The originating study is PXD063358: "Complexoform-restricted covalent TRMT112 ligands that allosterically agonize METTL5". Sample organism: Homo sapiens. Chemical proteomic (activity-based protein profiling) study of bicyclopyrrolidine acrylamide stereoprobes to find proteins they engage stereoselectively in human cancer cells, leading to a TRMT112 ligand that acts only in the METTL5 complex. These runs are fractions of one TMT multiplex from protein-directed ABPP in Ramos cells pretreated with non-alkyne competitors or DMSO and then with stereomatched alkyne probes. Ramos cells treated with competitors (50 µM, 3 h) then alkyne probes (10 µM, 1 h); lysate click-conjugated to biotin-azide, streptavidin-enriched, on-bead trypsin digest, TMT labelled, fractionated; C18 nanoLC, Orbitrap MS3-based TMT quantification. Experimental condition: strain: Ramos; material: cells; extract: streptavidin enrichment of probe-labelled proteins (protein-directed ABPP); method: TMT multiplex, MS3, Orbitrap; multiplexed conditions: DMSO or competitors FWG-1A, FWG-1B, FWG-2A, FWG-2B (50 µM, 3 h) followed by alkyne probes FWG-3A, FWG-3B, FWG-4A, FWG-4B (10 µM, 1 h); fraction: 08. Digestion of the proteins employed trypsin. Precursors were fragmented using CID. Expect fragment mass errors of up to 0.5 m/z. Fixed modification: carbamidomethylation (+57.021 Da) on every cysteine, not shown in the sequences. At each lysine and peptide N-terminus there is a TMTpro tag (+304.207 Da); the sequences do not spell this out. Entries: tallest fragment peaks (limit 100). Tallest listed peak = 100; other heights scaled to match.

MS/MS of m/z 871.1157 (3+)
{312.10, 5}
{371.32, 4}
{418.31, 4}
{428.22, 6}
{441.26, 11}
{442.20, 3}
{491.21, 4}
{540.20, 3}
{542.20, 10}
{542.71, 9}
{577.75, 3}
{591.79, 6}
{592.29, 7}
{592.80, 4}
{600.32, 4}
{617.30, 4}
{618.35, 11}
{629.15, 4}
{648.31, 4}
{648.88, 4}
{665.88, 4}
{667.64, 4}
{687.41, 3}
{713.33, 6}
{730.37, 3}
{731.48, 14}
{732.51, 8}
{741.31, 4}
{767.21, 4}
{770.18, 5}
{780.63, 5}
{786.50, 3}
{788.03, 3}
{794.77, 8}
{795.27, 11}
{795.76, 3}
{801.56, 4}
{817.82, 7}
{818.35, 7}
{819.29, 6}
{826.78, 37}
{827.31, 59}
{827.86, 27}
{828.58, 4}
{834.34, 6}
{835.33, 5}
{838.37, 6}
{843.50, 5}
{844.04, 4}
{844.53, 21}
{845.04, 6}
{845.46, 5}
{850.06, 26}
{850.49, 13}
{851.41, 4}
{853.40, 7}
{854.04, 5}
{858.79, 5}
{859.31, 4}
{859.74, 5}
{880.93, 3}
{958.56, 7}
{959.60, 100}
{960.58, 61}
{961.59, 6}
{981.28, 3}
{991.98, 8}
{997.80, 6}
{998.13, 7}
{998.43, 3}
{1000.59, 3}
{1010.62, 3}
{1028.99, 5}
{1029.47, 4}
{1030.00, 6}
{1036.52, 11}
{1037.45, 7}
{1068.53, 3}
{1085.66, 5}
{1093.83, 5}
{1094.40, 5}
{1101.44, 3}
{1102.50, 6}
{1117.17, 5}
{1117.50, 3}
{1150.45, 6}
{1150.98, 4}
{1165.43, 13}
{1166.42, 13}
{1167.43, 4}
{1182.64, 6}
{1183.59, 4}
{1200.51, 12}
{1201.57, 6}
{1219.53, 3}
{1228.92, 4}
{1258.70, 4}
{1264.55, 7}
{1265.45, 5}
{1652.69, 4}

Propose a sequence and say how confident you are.
ISLLLDPGSFVESDM(ox)FVEHR
ID confidence: 99%

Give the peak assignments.
959.60 -> b6 | 960.58 -> b6 iso1 | 827.31 -> y14++ | 844.53 -> b5 | 731.48 -> b4 | 1165.43 -> y9 | 1200.51 -> b9 | 1036.52 -> y8 or b16++ | 441.26 -> y3 | 618.35 -> b3 | 732.51 -> b4 iso1 | 1264.55 -> y10 | 834.34 -> y6 | 1201.57 -> b9 iso1 | 1182.64 -> b9-H2O | 1265.45 -> y10 iso1 | 312.10 -> y2 | 418.31 -> b1 | 1652.69 -> y14 | 1183.59 -> b9-H2O iso1 | 540.20 -> y4 | 442.20 -> y3 iso1 | 687.41 -> y5

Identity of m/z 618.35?
m/z 618.35 is b3: the first 3 residues (ISL), charge 1+.

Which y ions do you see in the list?
y2, y3, y4, y5, y6, y9, y10 and y14.